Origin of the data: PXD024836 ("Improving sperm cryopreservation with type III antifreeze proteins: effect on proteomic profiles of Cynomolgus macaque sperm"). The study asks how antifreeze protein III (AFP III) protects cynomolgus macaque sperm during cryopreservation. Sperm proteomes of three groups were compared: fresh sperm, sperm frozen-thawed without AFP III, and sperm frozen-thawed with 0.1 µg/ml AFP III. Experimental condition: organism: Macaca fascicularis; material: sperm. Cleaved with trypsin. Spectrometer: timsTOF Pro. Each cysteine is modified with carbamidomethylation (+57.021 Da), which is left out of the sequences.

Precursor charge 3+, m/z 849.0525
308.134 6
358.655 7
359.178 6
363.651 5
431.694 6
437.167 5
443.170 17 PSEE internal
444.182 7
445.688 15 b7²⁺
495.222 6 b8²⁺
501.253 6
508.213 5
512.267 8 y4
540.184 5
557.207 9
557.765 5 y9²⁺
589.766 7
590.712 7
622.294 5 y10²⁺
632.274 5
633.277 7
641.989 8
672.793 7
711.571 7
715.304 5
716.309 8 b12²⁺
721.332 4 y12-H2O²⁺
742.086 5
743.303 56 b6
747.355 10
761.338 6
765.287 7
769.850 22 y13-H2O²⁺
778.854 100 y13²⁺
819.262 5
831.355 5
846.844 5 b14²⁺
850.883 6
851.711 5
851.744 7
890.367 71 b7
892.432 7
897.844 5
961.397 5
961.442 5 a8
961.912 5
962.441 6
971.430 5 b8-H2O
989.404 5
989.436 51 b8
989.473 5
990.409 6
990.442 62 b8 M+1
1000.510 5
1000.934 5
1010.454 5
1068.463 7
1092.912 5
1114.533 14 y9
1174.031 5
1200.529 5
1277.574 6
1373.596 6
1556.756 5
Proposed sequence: AHQYDQFVPSEENM[Oxidation]DLLTTYK [90%]
Mods: oxidation on M14
Chemical formula: C112H165N27O39S
Monoisotopic mass: 2544.1479 Da
Explained intensity: 63%
Cleavages seen: 7 of 20
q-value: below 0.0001
Measured neutral mass: 2544.136 Da
Order not fixed by the main ion series: A1-Q6, P9-E11, N13-M14, D15-L17, T18-K21